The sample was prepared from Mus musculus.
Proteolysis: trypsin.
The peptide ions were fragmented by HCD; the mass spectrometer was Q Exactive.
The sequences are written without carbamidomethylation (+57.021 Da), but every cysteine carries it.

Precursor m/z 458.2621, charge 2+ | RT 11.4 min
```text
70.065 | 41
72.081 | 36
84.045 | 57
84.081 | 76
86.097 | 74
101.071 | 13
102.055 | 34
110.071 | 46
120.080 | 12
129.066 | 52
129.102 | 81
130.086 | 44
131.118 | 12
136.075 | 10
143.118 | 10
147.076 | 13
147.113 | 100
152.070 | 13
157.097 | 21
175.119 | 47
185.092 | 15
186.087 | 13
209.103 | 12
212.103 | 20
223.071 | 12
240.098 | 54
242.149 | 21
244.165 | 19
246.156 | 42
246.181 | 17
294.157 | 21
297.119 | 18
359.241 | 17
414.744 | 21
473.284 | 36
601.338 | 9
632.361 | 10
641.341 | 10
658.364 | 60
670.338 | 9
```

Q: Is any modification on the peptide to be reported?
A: Negative.

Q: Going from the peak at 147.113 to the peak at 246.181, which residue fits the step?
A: Gap 99.068: valine (V), residue mass 99.068.

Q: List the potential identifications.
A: SPVKEEVK [99%]

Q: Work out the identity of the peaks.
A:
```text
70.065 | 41 [Imm-P]
72.081 | 36 [Imm-V]
84.045 | 57 [Imm-E-18]
84.081 | 76 [Imm-K-17]
86.097 | 74 [?]
101.071 | 13 [?]
102.055 | 34 [Imm-E]
110.071 | 46 [?]
120.080 | 12 [?]
129.066 | 52 [?]
129.102 | 81 [y1-18]
130.086 | 44 [y1-17]
131.118 | 12 [?]
136.075 | 10 [?]
143.118 | 10 [?]
147.076 | 13 [?]
147.113 | 100 [y1]
152.070 | 13 [?]
157.097 | 21 [a2]
175.119 | 47 [?]
185.092 | 15 [b2]
186.087 | 13 [?]
209.103 | 12 [?]
212.103 | 20 [?]
223.071 | 12 [?]
240.098 | 54 [?]
242.149 | 21 [?]
244.165 | 19 [?]
246.156 | 42 [?]
246.181 | 17 [y2]
294.157 | 21 [?]
297.119 | 18 [?]
359.241 | 17 [?]
414.744 | 21 [y7^2]
473.284 | 36 [?]
601.338 | 9 [?]
632.361 | 10 [y5]
641.341 | 10 [?]
658.364 | 60 [?]
670.338 | 9 [b6]
```